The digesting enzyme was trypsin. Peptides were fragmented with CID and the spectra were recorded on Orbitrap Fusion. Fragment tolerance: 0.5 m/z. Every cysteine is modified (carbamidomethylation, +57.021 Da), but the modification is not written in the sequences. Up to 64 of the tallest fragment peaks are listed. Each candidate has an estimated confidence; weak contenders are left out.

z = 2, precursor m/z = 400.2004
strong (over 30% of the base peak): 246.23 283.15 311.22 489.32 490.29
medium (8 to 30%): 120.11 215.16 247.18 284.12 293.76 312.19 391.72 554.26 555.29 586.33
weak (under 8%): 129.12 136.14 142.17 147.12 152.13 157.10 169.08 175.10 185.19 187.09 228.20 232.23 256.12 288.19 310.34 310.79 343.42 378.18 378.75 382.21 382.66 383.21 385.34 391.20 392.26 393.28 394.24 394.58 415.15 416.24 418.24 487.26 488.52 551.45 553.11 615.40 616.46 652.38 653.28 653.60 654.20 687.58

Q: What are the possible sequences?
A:
1. FYAGDVK [0.98]

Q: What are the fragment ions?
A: 246.23 -> y2 +VK | 418.24 -> y4 +GD | 489.32 -> y5 +A | 652.38 -> y6 +Y | 311.22 -> b2 +FY | 382.21 -> b3 +A | 554.26 -> b5 +GD | 129.12 -> y1-H2O | 228.20 -> y2-H2O | 283.15 -> a2 | 136.14 -> imm(Y) | 490.29 -> y5 isotope | 555.29 -> b5 isotope

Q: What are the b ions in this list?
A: b2, b3 and b5.